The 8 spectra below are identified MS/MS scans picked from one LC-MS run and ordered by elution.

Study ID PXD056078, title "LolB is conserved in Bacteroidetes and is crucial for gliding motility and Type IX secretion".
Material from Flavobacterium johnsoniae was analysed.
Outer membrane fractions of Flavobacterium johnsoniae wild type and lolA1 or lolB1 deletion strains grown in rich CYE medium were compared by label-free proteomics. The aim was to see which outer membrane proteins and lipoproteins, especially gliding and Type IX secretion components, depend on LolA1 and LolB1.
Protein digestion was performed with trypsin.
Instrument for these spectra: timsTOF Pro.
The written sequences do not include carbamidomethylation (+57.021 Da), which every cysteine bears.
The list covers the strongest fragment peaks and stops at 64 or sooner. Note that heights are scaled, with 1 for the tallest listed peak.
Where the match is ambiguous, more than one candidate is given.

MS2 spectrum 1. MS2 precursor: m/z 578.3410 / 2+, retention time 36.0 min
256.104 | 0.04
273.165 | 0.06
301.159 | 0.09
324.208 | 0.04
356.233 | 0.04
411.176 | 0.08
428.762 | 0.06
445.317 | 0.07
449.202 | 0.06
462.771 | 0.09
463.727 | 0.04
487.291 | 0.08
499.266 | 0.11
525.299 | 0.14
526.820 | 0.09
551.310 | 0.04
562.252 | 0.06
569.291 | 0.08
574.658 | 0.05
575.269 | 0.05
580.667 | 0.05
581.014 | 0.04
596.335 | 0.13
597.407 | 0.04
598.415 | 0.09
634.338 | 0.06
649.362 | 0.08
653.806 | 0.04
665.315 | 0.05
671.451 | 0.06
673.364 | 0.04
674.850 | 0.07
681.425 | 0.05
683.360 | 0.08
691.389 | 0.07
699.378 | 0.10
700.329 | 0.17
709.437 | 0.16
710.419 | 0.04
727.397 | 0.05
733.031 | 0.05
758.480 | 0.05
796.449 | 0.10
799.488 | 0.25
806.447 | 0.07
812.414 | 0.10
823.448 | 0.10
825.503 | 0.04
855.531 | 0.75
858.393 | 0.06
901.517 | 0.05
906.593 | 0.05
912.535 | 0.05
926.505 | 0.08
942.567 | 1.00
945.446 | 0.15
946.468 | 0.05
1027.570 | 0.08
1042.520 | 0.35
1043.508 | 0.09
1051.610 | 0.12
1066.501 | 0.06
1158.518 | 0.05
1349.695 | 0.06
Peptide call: NVSPSNIIALK
Confidence in the match: 90%
Runners-up: none found
What each peak is:
256.104 | 0.04 [none]
273.165 | 0.06 [none]
301.159 | 0.09 [none]
324.208 | 0.04 [none]
356.233 | 0.04 [none]
411.176 | 0.08 [none]
428.762 | 0.06 [none]
445.317 | 0.07 [none]
449.202 | 0.06 [none]
462.771 | 0.09 [y9-H2O++]
463.727 | 0.04 [none]
487.291 | 0.08 [none]
499.266 | 0.11 [none]
525.299 | 0.14 [int. PSNII]
526.820 | 0.09 [none]
551.310 | 0.04 [none]
562.252 | 0.06 [none]
569.291 | 0.08 [none]
574.658 | 0.05 [none]
575.269 | 0.05 [none]
580.667 | 0.05 [none]
581.014 | 0.04 [none]
596.335 | 0.13 [none]
597.407 | 0.04 [none]
598.415 | 0.09 [none]
634.338 | 0.06 [none]
649.362 | 0.08 [none]
653.806 | 0.04 [none]
665.315 | 0.05 [none]
671.451 | 0.06 [y6]
673.364 | 0.04 [none]
674.850 | 0.07 [none]
681.425 | 0.05 [none]
683.360 | 0.08 [none]
691.389 | 0.07 [none]
699.378 | 0.10 [none]
700.329 | 0.17 [none]
709.437 | 0.16 [none]
710.419 | 0.04 [none]
727.397 | 0.05 [none]
733.031 | 0.05 [none]
758.480 | 0.05 [y7]
796.449 | 0.10 [none]
799.488 | 0.25 [none]
806.447 | 0.07 [none]
812.414 | 0.10 [none]
823.448 | 0.10 [none]
825.503 | 0.04 [none]
855.531 | 0.75 [y8]
858.393 | 0.06 [none]
901.517 | 0.05 [none]
906.593 | 0.05 [none]
912.535 | 0.05 [none]
926.505 | 0.08 [none]
942.567 | 1.00 [y9]
945.446 | 0.15 [none]
946.468 | 0.05 [none]
1027.570 | 0.08 [none]
1042.520 | 0.35 [none]
1043.508 | 0.09 [none]
1051.610 | 0.12 [none]
1066.501 | 0.06 [none]
1158.518 | 0.05 [none]
1349.695 | 0.06 [none]

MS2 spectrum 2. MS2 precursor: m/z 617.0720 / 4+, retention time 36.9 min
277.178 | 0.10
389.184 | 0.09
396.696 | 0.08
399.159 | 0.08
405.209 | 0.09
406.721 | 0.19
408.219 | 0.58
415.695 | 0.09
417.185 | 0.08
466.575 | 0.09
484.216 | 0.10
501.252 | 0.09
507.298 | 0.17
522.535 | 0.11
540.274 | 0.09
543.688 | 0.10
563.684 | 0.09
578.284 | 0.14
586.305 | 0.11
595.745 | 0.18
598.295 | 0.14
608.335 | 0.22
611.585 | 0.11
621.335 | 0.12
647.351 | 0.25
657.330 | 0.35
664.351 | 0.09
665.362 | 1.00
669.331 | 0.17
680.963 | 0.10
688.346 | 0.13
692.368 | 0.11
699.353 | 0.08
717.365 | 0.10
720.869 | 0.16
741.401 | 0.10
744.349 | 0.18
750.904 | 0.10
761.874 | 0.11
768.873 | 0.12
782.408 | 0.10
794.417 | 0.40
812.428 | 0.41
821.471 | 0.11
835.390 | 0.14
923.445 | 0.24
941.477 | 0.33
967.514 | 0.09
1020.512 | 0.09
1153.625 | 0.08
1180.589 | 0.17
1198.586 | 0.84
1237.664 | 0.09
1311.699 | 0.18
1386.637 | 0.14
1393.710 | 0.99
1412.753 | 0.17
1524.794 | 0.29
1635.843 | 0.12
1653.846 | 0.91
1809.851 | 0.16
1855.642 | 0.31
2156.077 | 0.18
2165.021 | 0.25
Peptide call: VNPDKDLKPESSTLEFGTVFNK
Confidence in the match: 90%
Runners-up: none found
What each peak is:
277.178 | 0.10 [none]
389.184 | 0.09 [none]
396.696 | 0.08 [none]
399.159 | 0.08 [none]
405.209 | 0.09 [none]
406.721 | 0.19 [y7++]
408.219 | 0.58 [y3]
415.695 | 0.09 [none]
417.185 | 0.08 [none]
466.575 | 0.09 [none]
484.216 | 0.10 [none]
501.252 | 0.09 [none]
507.298 | 0.17 [y4]
522.535 | 0.11 [none]
540.274 | 0.09 [none]
543.688 | 0.10 [none]
563.684 | 0.09 [none]
578.284 | 0.14 [none]
586.305 | 0.11 [none]
595.745 | 0.18 [none]
598.295 | 0.14 [none]
608.335 | 0.22 [y5]
611.585 | 0.11 [none]
621.335 | 0.12 [none]
647.351 | 0.25 [y6-H2O]
657.330 | 0.35 [none]
664.351 | 0.09 [none]
665.362 | 1.00 [y6]
669.331 | 0.17 [b6]
680.963 | 0.10 [none]
688.346 | 0.13 [none]
692.368 | 0.11 [none]
699.353 | 0.08 [none]
717.365 | 0.10 [none]
720.869 | 0.16 [none]
741.401 | 0.10 [none]
744.349 | 0.18 [none]
750.904 | 0.10 [none]
761.874 | 0.11 [none]
768.873 | 0.12 [none]
782.408 | 0.10 [b7]
794.417 | 0.40 [y7-H2O]
812.428 | 0.41 [y7]
821.471 | 0.11 [none]
835.390 | 0.14 [none]
923.445 | 0.24 [y8-H2O]
941.477 | 0.33 [y8]
967.514 | 0.09 [none]
1020.512 | 0.09 [b19-H2O++]
1153.625 | 0.08 [none]
1180.589 | 0.17 [none]
1198.586 | 0.84 [none]
1237.664 | 0.09 [none]
1311.699 | 0.18 [none]
1386.637 | 0.14 [none]
1393.710 | 0.99 [b13-H2O]
1412.753 | 0.17 [none]
1524.794 | 0.29 [b14]
1635.843 | 0.12 [b15-H2O]
1653.846 | 0.91 [b15]
1809.851 | 0.16 [none]
1855.642 | 0.31 [none]
2156.077 | 0.18 [none]
2165.021 | 0.25 [none]

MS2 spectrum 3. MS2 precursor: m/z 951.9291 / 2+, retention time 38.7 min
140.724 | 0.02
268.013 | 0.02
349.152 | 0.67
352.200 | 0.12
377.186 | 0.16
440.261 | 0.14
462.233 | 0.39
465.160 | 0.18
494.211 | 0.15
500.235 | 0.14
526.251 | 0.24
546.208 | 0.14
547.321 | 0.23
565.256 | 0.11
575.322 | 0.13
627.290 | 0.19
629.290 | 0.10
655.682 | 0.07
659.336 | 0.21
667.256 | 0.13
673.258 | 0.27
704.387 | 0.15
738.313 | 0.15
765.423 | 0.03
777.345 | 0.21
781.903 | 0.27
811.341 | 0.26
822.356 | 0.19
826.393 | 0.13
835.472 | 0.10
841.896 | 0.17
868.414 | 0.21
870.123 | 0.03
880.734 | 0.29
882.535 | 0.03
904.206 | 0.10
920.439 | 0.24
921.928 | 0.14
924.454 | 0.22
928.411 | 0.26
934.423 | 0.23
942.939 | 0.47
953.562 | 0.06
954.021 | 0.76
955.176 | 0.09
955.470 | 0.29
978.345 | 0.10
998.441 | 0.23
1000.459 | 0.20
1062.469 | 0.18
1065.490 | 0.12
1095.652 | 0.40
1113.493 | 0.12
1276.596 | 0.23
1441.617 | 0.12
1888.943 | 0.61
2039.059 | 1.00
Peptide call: YGQLLTDNEEIEM[+15.9949]GFK
Confidence in the match: 90%
Runners-up: none found
What each peak is:
140.724 | 0.02 [none]
268.013 | 0.02 [none]
349.152 | 0.67 [b3]
352.200 | 0.12 [none]
377.186 | 0.16 [none]
440.261 | 0.14 [none]
462.233 | 0.39 [b4]
465.160 | 0.18 [none]
494.211 | 0.15 [none]
500.235 | 0.14 [none]
526.251 | 0.24 [none]
546.208 | 0.14 [none]
547.321 | 0.23 [a5]
565.256 | 0.11 [none]
575.322 | 0.13 [b5]
627.290 | 0.19 [y5]
629.290 | 0.10 [none]
655.682 | 0.07 [none]
659.336 | 0.21 [b6-NH3]
667.256 | 0.13 [none]
673.258 | 0.27 [none]
704.387 | 0.15 [none]
738.313 | 0.15 [none]
765.423 | 0.03 [none]
777.345 | 0.21 [none]
781.903 | 0.27 [none]
811.341 | 0.26 [none]
822.356 | 0.19 [none]
826.393 | 0.13 [none]
835.472 | 0.10 [none]
841.896 | 0.17 [y14++]
868.414 | 0.21 [none]
870.123 | 0.03 [none]
880.734 | 0.29 [none]
882.535 | 0.03 [none]
904.206 | 0.10 [none]
920.439 | 0.24 [none]
921.928 | 0.14 [none]
924.454 | 0.22 [none]
928.411 | 0.26 [none]
934.423 | 0.23 [none]
942.939 | 0.47 [parent-H2O++]
953.562 | 0.06 [none]
954.021 | 0.76 [none]
955.176 | 0.09 [none]
955.470 | 0.29 [none]
978.345 | 0.10 [none]
998.441 | 0.23 [y8]
1000.459 | 0.20 [none]
1062.469 | 0.18 [none]
1065.490 | 0.12 [none]
1095.652 | 0.40 [none]
1113.493 | 0.12 [none]
1276.596 | 0.23 [b11]
1441.617 | 0.12 [none]
1888.943 | 0.61 [none]
2039.059 | 1.00 [none]

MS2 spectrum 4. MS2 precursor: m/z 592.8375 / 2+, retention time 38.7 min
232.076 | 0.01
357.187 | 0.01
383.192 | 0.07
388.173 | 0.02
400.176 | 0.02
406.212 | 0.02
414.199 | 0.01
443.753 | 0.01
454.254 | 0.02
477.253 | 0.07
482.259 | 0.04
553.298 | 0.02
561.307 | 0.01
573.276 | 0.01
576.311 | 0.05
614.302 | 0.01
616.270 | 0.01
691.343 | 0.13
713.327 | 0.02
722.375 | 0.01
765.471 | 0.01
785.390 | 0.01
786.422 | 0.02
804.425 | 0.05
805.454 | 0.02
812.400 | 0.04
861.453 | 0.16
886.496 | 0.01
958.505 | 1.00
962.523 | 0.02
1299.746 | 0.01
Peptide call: IIPGLDVACVK
Confidence in the match: 99%
Runners-up: none found
What each peak is:
232.076 | 0.01 [int. AC]
357.187 | 0.01 [none]
383.192 | 0.07 [int. PGLD]
388.173 | 0.02 [none]
400.176 | 0.02 [none]
406.212 | 0.02 [y3]
414.199 | 0.01 [none]
443.753 | 0.01 [none]
454.254 | 0.02 [none]
477.253 | 0.07 [y4]
482.259 | 0.04 [int. PGLDV]
553.298 | 0.02 [int. PGLDVA]
561.307 | 0.01 [none]
573.276 | 0.01 [none]
576.311 | 0.05 [y5]
614.302 | 0.01 [none]
616.270 | 0.01 [none]
691.343 | 0.13 [y6]
713.327 | 0.02 [none]
722.375 | 0.01 [none]
765.471 | 0.01 [none]
785.390 | 0.01 [none]
786.422 | 0.02 [y7-H2O]
804.425 | 0.05 [y7]
805.454 | 0.02 [none]
812.400 | 0.04 [none]
861.453 | 0.16 [y8]
886.496 | 0.01 [none]
958.505 | 1.00 [y9]
962.523 | 0.02 [none]
1299.746 | 0.01 [none]

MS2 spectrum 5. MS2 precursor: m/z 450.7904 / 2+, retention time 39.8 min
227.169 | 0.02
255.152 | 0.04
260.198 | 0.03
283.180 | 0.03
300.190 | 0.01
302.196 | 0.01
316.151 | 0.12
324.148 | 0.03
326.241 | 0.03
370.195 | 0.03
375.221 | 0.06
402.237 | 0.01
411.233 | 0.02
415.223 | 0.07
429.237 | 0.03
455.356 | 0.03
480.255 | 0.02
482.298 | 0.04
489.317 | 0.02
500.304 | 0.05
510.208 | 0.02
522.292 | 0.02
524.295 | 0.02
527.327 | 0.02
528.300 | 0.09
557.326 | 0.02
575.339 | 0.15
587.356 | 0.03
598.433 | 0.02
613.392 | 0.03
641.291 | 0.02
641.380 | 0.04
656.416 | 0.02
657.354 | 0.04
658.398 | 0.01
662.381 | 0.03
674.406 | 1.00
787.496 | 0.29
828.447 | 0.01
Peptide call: ILVSLDIK
Confidence in the match: 99%
Runners-up: none found
What each peak is:
227.169 | 0.02 [none]
255.152 | 0.04 [none]
260.198 | 0.03 [y2]
283.180 | 0.03 [none]
300.190 | 0.01 [int. LVS]
302.196 | 0.01 [none]
316.151 | 0.12 [int. SLD]
324.148 | 0.03 [none]
326.241 | 0.03 [b3]
370.195 | 0.03 [none]
375.221 | 0.06 [y3]
402.237 | 0.01 [none]
411.233 | 0.02 [none]
415.223 | 0.07 [none]
429.237 | 0.03 [none]
455.356 | 0.03 [none]
480.255 | 0.02 [none]
482.298 | 0.04 [none]
489.317 | 0.02 [none]
500.304 | 0.05 [none]
510.208 | 0.02 [none]
522.292 | 0.02 [none]
524.295 | 0.02 [none]
527.327 | 0.02 [none]
528.300 | 0.09 [none]
557.326 | 0.02 [y5-H2O]
575.339 | 0.15 [y5]
587.356 | 0.03 [none]
598.433 | 0.02 [none]
613.392 | 0.03 [a6]
641.291 | 0.02 [none]
641.380 | 0.04 [b6]
656.416 | 0.02 [none]
657.354 | 0.04 [none]
658.398 | 0.01 [none]
662.381 | 0.03 [none]
674.406 | 1.00 [y6]
787.496 | 0.29 [y7]
828.447 | 0.01 [none]

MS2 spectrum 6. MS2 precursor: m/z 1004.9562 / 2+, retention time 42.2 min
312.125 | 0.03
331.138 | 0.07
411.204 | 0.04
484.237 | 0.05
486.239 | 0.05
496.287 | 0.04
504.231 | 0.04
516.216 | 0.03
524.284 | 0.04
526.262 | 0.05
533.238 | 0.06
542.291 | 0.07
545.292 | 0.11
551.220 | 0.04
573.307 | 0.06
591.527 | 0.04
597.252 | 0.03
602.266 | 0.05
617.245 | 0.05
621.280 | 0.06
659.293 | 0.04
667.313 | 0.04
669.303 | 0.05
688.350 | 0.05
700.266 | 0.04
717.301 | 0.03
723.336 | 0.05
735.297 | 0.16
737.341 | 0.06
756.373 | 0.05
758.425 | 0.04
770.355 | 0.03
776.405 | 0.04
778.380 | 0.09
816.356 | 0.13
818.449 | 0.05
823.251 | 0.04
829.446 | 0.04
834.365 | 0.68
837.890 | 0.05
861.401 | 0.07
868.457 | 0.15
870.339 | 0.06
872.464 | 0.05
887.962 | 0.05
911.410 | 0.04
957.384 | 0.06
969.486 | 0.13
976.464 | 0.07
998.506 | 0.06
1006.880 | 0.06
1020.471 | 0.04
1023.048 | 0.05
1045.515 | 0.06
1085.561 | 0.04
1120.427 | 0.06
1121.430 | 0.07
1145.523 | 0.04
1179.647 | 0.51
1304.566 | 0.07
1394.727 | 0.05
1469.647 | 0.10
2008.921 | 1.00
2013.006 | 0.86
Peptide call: AGVNSIYALYSDDNMYGR
Confidence in the match: 90%
Runners-up: none found
What each peak is:
312.125 | 0.03 [none]
331.138 | 0.07 [none]
411.204 | 0.04 [b5-H2O]
484.237 | 0.05 [none]
486.239 | 0.05 [none]
496.287 | 0.04 [none]
504.231 | 0.04 [none]
516.216 | 0.03 [none]
524.284 | 0.04 [b6-H2O]
526.262 | 0.05 [none]
533.238 | 0.06 [none]
542.291 | 0.07 [b6]
545.292 | 0.11 [none]
551.220 | 0.04 [none]
573.307 | 0.06 [none]
591.527 | 0.04 [none]
597.252 | 0.03 [none]
602.266 | 0.05 [none]
617.245 | 0.05 [none]
621.280 | 0.06 [none]
659.293 | 0.04 [none]
667.313 | 0.04 [none]
669.303 | 0.05 [none]
688.350 | 0.05 [none]
700.266 | 0.04 [none]
717.301 | 0.03 [none]
723.336 | 0.05 [none]
735.297 | 0.16 [none]
737.341 | 0.06 [none]
756.373 | 0.05 [none]
758.425 | 0.04 [none]
770.355 | 0.03 [none]
776.405 | 0.04 [b8]
778.380 | 0.09 [none]
816.356 | 0.13 [none]
818.449 | 0.05 [none]
823.251 | 0.04 [none]
829.446 | 0.04 [none]
834.365 | 0.68 [y14++]
837.890 | 0.05 [none]
861.401 | 0.07 [none]
868.457 | 0.15 [none]
870.339 | 0.06 [y7]
872.464 | 0.05 [b9-NH3]
887.962 | 0.05 [none]
911.410 | 0.04 [none]
957.384 | 0.06 [y8]
969.486 | 0.13 [none]
976.464 | 0.07 [none]
998.506 | 0.06 [none]
1006.880 | 0.06 [none]
1020.471 | 0.04 [none]
1023.048 | 0.05 [none]
1045.515 | 0.06 [none]
1085.561 | 0.04 [none]
1120.427 | 0.06 [y9]
1121.430 | 0.07 [y9 isotope]
1145.523 | 0.04 [none]
1179.647 | 0.51 [none]
1304.566 | 0.07 [y11]
1394.727 | 0.05 [none]
1469.647 | 0.10 [none]
2008.921 | 1.00 [none]
2013.006 | 0.86 [none]

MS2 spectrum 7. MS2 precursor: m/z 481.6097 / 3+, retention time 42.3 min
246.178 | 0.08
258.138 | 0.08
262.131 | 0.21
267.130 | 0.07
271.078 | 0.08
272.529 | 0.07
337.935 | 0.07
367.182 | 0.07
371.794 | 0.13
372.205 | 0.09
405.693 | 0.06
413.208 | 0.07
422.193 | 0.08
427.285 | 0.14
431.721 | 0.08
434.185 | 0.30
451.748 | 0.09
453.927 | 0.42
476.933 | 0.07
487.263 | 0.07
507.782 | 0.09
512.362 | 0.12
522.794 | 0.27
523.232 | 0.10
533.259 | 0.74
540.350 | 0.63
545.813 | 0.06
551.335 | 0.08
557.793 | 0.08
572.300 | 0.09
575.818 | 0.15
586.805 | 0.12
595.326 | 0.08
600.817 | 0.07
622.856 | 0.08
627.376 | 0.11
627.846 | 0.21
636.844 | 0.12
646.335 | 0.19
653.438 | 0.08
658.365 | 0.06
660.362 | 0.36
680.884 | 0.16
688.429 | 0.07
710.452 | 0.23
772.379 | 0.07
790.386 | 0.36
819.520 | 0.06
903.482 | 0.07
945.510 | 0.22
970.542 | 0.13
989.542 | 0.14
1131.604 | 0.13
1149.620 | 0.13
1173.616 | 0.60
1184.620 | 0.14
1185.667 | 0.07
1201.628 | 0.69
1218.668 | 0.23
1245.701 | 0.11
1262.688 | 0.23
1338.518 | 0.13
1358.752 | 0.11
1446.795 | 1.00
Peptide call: KAGLGLLGSIVGDDK
Confidence in the match: 90%
Runners-up: none found
What each peak is:
246.178 | 0.08 [none]
258.138 | 0.08 [none]
262.131 | 0.21 [none]
267.130 | 0.07 [y5++]
271.078 | 0.08 [none]
272.529 | 0.07 [none]
337.935 | 0.07 [none]
367.182 | 0.07 [y7++]
371.794 | 0.13 [none]
372.205 | 0.09 [none]
405.693 | 0.06 [none]
413.208 | 0.07 [none]
422.193 | 0.08 [none]
427.285 | 0.14 [none]
431.721 | 0.08 [none]
434.185 | 0.30 [y4]
451.748 | 0.09 [none]
453.927 | 0.42 [none]
476.933 | 0.07 [none]
487.263 | 0.07 [none]
507.782 | 0.09 [none]
512.362 | 0.12 [none]
522.794 | 0.27 [none]
523.232 | 0.10 [none]
533.259 | 0.74 [y5]
540.350 | 0.63 [b6]
545.813 | 0.06 [none]
551.335 | 0.08 [none]
557.793 | 0.08 [none]
572.300 | 0.09 [none]
575.818 | 0.15 [none]
586.805 | 0.12 [none]
595.326 | 0.08 [none]
600.817 | 0.07 [none]
622.856 | 0.08 [none]
627.376 | 0.11 [none]
627.846 | 0.21 [none]
636.844 | 0.12 [none]
646.335 | 0.19 [y6]
653.438 | 0.08 [b7]
658.365 | 0.06 [none]
660.362 | 0.36 [none]
680.884 | 0.16 [none]
688.429 | 0.07 [none]
710.452 | 0.23 [b8]
772.379 | 0.07 [y8-H2O]
790.386 | 0.36 [y8]
819.520 | 0.06 [none]
903.482 | 0.07 [y9]
945.510 | 0.22 [none]
970.542 | 0.13 [none]
989.542 | 0.14 [none]
1131.604 | 0.13 [none]
1149.620 | 0.13 [none]
1173.616 | 0.60 [none]
1184.620 | 0.14 [none]
1185.667 | 0.07 [none]
1201.628 | 0.69 [none]
1218.668 | 0.23 [none]
1245.701 | 0.11 [none]
1262.688 | 0.23 [none]
1338.518 | 0.13 [none]
1358.752 | 0.11 [none]
1446.795 | 1.00 [none]

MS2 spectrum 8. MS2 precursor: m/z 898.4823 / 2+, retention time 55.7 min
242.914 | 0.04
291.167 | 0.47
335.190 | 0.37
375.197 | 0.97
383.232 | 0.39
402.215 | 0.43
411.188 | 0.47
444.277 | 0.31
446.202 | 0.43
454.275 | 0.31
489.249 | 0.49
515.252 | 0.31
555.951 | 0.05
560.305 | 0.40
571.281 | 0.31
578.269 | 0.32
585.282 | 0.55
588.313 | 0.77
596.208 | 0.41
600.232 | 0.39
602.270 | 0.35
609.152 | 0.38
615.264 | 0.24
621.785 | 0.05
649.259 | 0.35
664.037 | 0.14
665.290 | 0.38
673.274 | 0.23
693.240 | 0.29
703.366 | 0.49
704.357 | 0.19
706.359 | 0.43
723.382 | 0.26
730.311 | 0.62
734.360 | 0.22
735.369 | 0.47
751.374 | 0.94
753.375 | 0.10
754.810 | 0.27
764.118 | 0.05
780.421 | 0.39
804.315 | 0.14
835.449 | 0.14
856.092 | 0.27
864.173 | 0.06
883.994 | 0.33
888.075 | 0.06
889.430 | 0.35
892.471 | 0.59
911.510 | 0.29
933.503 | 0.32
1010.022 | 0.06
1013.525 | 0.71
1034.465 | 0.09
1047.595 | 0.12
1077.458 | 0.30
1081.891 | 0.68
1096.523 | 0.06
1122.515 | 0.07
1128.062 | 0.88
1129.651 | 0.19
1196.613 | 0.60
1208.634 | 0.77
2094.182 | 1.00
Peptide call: NLFNVYPLYDITPVK
Confidence in the match: 90%
Runners-up: none found
What each peak is:
242.914 | 0.04 [none]
291.167 | 0.47 [none]
335.190 | 0.37 [none]
375.197 | 0.97 [b3]
383.232 | 0.39 [none]
402.215 | 0.43 [none]
411.188 | 0.47 [none]
444.277 | 0.31 [y4]
446.202 | 0.43 [none]
454.275 | 0.31 [none]
489.249 | 0.49 [b4]
515.252 | 0.31 [none]
555.951 | 0.05 [none]
560.305 | 0.40 [none]
571.281 | 0.31 [b5-NH3]
578.269 | 0.32 [none]
585.282 | 0.55 [none]
588.313 | 0.77 [b5]
596.208 | 0.41 [none]
600.232 | 0.39 [none]
602.270 | 0.35 [none]
609.152 | 0.38 [none]
615.264 | 0.24 [none]
621.785 | 0.05 [none]
649.259 | 0.35 [none]
664.037 | 0.14 [none]
665.290 | 0.38 [none]
673.274 | 0.23 [none]
693.240 | 0.29 [none]
703.366 | 0.49 [none]
704.357 | 0.19 [none]
706.359 | 0.43 [none]
723.382 | 0.26 [none]
730.311 | 0.62 [none]
734.360 | 0.22 [b6-NH3]
735.369 | 0.47 [none]
751.374 | 0.94 [b6]
753.375 | 0.10 [none]
754.810 | 0.27 [none]
764.118 | 0.05 [none]
780.421 | 0.39 [none]
804.315 | 0.14 [none]
835.449 | 0.14 [y7]
856.092 | 0.27 [none]
864.173 | 0.06 [none]
883.994 | 0.33 [none]
888.075 | 0.06 [none]
889.430 | 0.35 [none]
892.471 | 0.59 [none]
911.510 | 0.29 [none]
933.503 | 0.32 [none]
1010.022 | 0.06 [none]
1013.525 | 0.71 [none]
1034.465 | 0.09 [none]
1047.595 | 0.12 [none]
1077.458 | 0.30 [none]
1081.891 | 0.68 [none]
1096.523 | 0.06 [none]
1122.515 | 0.07 [none]
1128.062 | 0.88 [none]
1129.651 | 0.19 [none]
1196.613 | 0.60 [none]
1208.634 | 0.77 [y10]
2094.182 | 1.00 [none]